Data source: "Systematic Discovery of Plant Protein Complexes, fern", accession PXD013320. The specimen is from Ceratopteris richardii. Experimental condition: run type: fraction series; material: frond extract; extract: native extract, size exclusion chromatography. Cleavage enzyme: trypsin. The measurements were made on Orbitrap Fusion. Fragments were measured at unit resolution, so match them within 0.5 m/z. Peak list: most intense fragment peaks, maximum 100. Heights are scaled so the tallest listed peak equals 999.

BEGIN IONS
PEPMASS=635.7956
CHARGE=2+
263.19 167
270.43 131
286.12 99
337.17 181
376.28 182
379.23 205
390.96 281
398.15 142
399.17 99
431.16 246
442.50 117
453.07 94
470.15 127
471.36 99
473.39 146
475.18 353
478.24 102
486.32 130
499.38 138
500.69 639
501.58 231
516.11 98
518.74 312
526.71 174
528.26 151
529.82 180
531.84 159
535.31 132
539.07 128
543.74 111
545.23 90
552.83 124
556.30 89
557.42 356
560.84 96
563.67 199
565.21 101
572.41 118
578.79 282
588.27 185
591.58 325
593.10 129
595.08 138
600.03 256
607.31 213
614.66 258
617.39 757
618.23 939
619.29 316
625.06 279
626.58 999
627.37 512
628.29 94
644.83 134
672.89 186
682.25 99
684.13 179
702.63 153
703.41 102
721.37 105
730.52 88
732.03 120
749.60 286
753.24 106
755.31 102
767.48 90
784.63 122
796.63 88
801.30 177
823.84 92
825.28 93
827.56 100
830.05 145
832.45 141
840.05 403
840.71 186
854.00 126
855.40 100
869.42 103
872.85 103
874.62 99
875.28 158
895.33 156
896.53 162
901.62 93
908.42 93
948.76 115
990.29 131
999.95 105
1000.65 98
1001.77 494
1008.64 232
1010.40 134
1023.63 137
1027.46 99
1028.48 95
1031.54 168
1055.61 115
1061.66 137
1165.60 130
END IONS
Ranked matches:
- SFPVSDYVLDE (0.95)
PTMs: none
Theoretical neutral mass: 1269.5765 Da
Mass error: +0.1 ppm
Matched intensity: 14%
Bond coverage: 5 of 10
Protein match: Uncharacterized protein (KP509_13G068900, A0A8T2TGH0)
Taxon: Ceratopteris richardii
Neutral mass: 1269.577 Da
Order taken from the database: S1-V4, D6-Y7, D10-E11
Peak identities: 626.58 = parent-H2O++ | 840.05 = y7 | 475.18 = y4 | 431.16 = b4 | 376.28 = y3 | 263.19 = y2 | 895.33 = b8 | 753.24 = y6